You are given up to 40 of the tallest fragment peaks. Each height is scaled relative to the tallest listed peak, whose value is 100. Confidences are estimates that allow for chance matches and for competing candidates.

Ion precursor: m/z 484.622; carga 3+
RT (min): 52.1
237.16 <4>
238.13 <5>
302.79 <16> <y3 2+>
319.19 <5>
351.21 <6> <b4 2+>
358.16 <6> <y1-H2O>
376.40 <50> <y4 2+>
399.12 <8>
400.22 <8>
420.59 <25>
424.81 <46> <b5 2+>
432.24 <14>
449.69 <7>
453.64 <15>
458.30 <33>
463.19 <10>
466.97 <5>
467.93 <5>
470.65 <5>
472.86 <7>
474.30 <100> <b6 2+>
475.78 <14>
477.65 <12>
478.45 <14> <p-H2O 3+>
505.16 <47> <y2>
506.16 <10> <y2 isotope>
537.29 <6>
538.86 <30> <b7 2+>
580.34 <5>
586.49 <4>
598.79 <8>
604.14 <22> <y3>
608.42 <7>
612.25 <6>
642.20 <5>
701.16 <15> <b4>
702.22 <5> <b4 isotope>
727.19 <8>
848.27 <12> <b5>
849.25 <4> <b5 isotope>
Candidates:
  (+229.16)-ETQIFVEK(+229.16), probability 98%
Formula: C61[13C]8H112N12[15N]2O19 | Monoisotopic mass: 1450.8437 Da | Explained intensity: 62% | Observed mass: 1450.844 Da | Order taken from the database: E1-I4

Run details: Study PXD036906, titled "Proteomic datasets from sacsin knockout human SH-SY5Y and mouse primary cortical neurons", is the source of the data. Taxon: Mus musculus. Digested with trypsin. Precursors were fragmented using CID. Fragment masses are of low resolution, good to about 0.5 m/z.